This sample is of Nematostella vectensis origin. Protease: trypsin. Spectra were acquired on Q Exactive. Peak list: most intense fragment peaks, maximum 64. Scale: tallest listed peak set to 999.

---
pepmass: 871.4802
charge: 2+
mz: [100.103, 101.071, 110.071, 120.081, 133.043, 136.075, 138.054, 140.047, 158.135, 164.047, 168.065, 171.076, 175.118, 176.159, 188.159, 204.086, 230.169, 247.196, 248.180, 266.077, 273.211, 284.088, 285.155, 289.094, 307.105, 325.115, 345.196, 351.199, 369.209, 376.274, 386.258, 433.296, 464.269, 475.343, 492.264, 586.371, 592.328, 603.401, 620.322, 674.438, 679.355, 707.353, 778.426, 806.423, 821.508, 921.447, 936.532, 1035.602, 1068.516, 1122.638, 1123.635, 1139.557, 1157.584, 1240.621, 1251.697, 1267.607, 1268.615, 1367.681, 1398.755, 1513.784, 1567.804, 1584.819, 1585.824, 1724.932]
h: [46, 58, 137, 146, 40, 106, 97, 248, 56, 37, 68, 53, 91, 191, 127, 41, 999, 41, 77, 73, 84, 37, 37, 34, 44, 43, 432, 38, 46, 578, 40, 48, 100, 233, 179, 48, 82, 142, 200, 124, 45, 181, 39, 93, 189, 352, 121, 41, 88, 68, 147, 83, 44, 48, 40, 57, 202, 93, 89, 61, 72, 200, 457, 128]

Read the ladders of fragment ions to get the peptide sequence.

Converting the precursor at m/z 871.4802 (2+) to neutral mass gives 1740.946 Da.

The y ions, taken from the C-terminus, build up from water plus a proton (19.018):
y1 376.274: +357.256 = K(+229.16)
y2 475.343: +99.069 = V
y3 603.401: +128.058 = Q
y4 674.438: +71.037 = A
y5 821.508: +147.070 = F
y6 936.532: +115.024 = D
y7 1035.602: +99.070 = V
y8 1122.638: +87.036 = S
From the end of the y ladder to the whole peptide (MH+): 619.32 = residues left unassigned

The b ions, taken from the N-terminus, build up from a proton (1.007):
b1 345.196: +344.189 = D with the terminal +229.16
b2 492.264: +147.068 = F
b3 620.322: +128.058 = Q
b4 707.353: +87.031 = S
b5 806.423: +99.070 = V
b6 921.447: +115.024 = D
b7 1068.516: +147.069 = F
b8 1139.557: +71.041 = A
b9 1267.607: +128.050 = Q
Last b -> MH+ - H2O (whole peptide): 456.34 = a gap that could be K(+229.16) + V

So the match is (tmt)-DFQSVDFAQVK(tmt), and its mass works out to 1740.945 Da.

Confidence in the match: 99%
Peak labels: Q immonium 101.071; F immonium 120.081; tag ion 230.169; b1 345.196; y1 376.274; a2 464.269; y2 475.343; b2 492.264; y3-NH3 586.371; a3 592.328; y3 603.401; b3 620.322; y4 674.438; a4 679.355; b4 707.353; a5 778.426; b5 806.423; y5 821.508; b6 921.447; y6 936.532; y7 1035.602; b7 1068.516; y8 1122.638; b8 1139.557; b9 1267.607